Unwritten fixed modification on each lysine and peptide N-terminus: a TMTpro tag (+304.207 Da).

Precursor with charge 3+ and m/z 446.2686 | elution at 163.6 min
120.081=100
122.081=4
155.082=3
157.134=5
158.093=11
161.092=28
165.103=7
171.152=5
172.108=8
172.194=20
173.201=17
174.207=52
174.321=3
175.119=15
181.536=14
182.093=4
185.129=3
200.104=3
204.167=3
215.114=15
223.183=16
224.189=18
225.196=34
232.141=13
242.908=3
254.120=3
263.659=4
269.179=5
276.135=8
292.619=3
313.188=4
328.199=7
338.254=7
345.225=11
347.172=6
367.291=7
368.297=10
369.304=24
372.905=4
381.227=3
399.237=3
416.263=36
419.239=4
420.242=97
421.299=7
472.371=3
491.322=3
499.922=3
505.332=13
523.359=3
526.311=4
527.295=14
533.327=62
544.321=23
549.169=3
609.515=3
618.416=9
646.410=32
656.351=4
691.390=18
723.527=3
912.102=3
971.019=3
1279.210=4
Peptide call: DLLFQALGR
Assignment confidence: near certain
Monoisotopic mass: 1335.7835 Da
Error: +0.3 ppm
Matched intensity: 60%
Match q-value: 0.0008
Protein: Phenylalanine--tRNA ligase beta subunit (Farsb, Q9WUA2)
Location: 9-17
Labelled peaks: 175.119 y1, 232.141 y2, 345.225 y3, 416.263 y4, 544.321 y5, 691.390 y6, 420.242 b1, 533.327 b2, 646.410 b3, 158.093 y1-NH3, 215.114 y2-NH3, 328.199 y3-NH3, 399.237 y4-NH3, 527.295 y5-NH3, 505.332 a2, 618.416 a3, 157.134 int AL-CO, 172.108 int QA-CO, 185.129 int AL, 200.104 int QA, 276.135 int FQ, 313.188 int QAL, 347.172 int FQA, 120.081 immonium F

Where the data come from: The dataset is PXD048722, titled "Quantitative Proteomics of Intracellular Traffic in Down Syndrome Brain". The specimen is from Mus musculus. Conditions of this sample: strain: Ts65Dn x B6C3F1 offspring; material: cerebral cortex synaptic fraction; extract: Triton-insoluble synaptic fraction. For digestion, trypsin was used. Instrument: Orbitrap Fusion.